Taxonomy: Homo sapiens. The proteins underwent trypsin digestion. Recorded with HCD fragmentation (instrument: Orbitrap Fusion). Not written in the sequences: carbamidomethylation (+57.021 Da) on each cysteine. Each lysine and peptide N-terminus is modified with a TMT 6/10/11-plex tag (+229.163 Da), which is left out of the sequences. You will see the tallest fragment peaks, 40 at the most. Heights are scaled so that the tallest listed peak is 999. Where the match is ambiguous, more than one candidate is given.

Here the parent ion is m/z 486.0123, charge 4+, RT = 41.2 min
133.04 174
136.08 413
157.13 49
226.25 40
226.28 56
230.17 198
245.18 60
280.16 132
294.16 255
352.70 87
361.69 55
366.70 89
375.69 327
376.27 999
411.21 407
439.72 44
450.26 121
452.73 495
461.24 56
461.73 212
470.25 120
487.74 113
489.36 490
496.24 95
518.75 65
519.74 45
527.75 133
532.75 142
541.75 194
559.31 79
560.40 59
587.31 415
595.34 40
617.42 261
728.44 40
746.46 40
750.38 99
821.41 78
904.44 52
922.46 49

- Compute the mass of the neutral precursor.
  1940.020 Da, i.e. (m/z − 1.00728) × 4.

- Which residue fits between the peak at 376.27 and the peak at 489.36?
  A difference of 113.09 is observed; it matches leucine or isoleucine (L/I), residue mass 113.08.

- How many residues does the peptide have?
  13 amino acid residues.

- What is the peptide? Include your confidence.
    GYHYATCLEGALK (0.99)

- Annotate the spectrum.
  376.27 (y1), 452.73 (b6-H2O^2+), 489.36 (y2), 587.31 (b3), 136.08 (immonium Y), 411.21 (b5^2+), 375.69 (b4^2+), 617.42 (y4), 294.16 (b3^2+), 461.73 (b6^2+), 230.17 (intact tag), 541.75 (b7^2+), 133.04 (immonium C(cam)), 532.75 (b7-H2O^2+), 450.26 (b2), 750.38 (b4), 559.31 (a3), 821.41 (b5), 245.18 (y2^2+), 560.40 (y3), 904.44 (b6-H2O), 922.46 (b6), 746.46 (y5), 728.44 (y5-H2O)

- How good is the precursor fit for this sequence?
  A theoretical m/z of 486.0131 puts the error at -1.6 ppm.

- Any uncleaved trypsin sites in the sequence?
  Count: 0.

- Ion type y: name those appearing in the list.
  y1, y2, y3, y4 and y5.

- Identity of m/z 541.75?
  m/z 541.75: b7^2+, the first 7 residues (GYHYATC), charge 2+.